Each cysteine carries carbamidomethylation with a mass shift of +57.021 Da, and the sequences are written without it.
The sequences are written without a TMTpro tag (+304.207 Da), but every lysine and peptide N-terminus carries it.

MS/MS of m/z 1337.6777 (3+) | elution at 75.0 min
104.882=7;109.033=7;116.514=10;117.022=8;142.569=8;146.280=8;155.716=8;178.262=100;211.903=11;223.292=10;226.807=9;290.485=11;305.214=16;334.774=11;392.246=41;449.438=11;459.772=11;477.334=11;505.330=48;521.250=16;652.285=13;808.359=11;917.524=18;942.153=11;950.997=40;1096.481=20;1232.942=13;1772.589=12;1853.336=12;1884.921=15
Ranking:
#1 SLPSVETLGCTSVICSDKTGTLTTNQMSVCR [0.60]
#2 something else [0.40]
Peak annotations: 305.214 -> intact tag | 392.246 -> b1 | 477.334 -> a2 | 505.330 -> b2 | 521.250 -> y4 | 652.285 -> y5 | 917.524 -> b6 | 950.997 -> y14^2 | 1096.481 -> y9

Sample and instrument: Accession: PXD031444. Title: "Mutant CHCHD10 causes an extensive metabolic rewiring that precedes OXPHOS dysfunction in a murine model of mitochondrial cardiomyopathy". Source organism: Mus musculus. The sample: material: heart. Digested with trypsin. Instrument = Orbitrap Fusion Lumos; fragmentation = HCD.